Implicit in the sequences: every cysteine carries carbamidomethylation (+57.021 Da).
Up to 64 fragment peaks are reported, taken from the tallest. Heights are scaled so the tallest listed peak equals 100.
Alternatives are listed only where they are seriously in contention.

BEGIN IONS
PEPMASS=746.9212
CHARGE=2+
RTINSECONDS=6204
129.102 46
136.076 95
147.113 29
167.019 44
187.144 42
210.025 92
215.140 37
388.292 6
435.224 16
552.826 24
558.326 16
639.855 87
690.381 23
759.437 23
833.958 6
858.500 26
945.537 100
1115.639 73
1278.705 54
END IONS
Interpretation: LTYGLSVQQDKIK (50%); LTYGLSVQQDKLK (50%)
I/L variants: identical fragment masses.
Measured neutral mass: 1491.828 Da
Fragment matches under the best match: 147.113 y1, 388.292 y3, 759.437 y6, 858.500 y7, 945.537 y8, 1115.639 y10, 558.326 y10++, 1278.705 y11, 639.855 y11++, 690.381 y12++, 215.140 b2, 435.224 b4, 129.102 y1-H2O, 187.144 a2, 136.076 Y immonium

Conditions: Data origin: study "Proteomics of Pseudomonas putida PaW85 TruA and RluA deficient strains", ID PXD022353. Taxon: Pseudomonas putida KT2440. Recorded for this sample: strain: PaW85 (KT2440 isogenic); material: whole cells; genotype: truA deletion; medium: M9 glucose + casamino acids; time: mid-log phase. The protein sample was treated with trypsin for digestion. Acquired on LTQ Orbitrap XL.